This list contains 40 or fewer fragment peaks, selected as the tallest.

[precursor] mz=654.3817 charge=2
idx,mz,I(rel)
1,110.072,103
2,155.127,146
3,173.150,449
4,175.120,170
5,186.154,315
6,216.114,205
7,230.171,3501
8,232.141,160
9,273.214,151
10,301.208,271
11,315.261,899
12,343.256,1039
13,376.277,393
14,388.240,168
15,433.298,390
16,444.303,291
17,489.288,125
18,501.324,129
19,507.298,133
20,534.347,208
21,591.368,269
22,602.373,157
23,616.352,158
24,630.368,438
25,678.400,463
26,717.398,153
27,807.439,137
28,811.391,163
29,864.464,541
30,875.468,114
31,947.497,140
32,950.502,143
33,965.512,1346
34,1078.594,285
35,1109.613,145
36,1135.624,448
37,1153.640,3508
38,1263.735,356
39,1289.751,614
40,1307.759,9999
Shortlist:
1) [+229.1629]-ITGESGTGK[+229.1629]: 0.99
PTMs: a TMT 6/10/11-plex tag on the N-terminus and a TMT 6/10/11-plex tag on K9
Calculated mass: 1306.7498 Da
Intensity explained: 71%
Backbone bonds with an ion: 8 of 8
Precursor neutral mass: 1306.749 Da
Peptide ends: one end was not made by the enzyme
Assignments:
m/z 230.171: cleaved tag
m/z 315.261: a1+
m/z 343.256: b1+
m/z 376.277: y1+
m/z 433.298: y2+
m/z 444.303: b2+
m/z 501.324: b3+
m/z 534.347: y3+
m/z 591.368: y4+
m/z 602.373: a4+
m/z 630.368: b4+
m/z 678.400: y5+
m/z 717.398: b5+
m/z 807.439: y6+
m/z 864.464: y7+
m/z 875.468: b7+
m/z 947.497: y8-H2O+
m/z 965.512: y8+
m/z 1307.759: p+

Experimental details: The specimen is from Cupriavidus necator H16. Experimental condition: strain: H16; material: cells. The sample was digested using trypsin. Tandem mass spectra were obtained on Q Exactive. Where isotope peaks gave a fragment's charge, it was converted to its singly charged m/z.